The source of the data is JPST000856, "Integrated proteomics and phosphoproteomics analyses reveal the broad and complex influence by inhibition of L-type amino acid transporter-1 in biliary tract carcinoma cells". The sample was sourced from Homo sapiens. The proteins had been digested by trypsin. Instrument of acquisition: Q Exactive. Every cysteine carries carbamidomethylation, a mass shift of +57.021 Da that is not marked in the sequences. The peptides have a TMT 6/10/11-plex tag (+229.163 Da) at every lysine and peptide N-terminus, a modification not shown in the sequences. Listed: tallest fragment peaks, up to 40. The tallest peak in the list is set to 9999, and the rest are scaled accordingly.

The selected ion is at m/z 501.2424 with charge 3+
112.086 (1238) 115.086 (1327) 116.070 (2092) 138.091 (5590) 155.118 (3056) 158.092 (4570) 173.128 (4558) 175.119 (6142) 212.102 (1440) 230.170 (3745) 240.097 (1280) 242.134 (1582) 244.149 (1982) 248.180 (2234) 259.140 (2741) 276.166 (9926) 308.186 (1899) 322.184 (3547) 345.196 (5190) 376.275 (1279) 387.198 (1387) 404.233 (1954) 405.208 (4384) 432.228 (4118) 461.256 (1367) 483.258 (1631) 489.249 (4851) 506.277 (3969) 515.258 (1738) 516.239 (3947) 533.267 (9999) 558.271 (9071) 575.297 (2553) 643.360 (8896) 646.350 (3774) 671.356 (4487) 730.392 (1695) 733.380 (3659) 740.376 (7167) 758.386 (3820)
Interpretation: DSGS[Phospho]ISLQETR (confidence 0.99)
Modified residues: phosphorylation on S4; Calculated monoisotopic mass: 1500.7024 Da; Bond coverage: 9 of 10; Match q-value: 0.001; Source protein: STE20-like serine/threonine-protein kinase (SLK, Q9H2G2); Location: 776-786; Order not shown by the fragments: S4-I5
Peak labels: 175.119 -> y1; 276.166 -> y2; 405.208 -> y3; 533.267 -> y4; 646.350 -> y5; 733.380 -> y6; 345.196 -> b1; 432.228 -> b2; 489.249 -> b3; 158.092 -> y1-17; 259.140 -> y2-17; 387.198 -> y3-18; 515.258 -> y4-18; 516.239 -> y4-17; 558.271 -> b4-98; 671.356 -> b5-98; 758.386 -> b6-98; 404.233 -> a2; 461.256 -> a3; 112.086 -> immonium R-17; 230.170 -> tag ion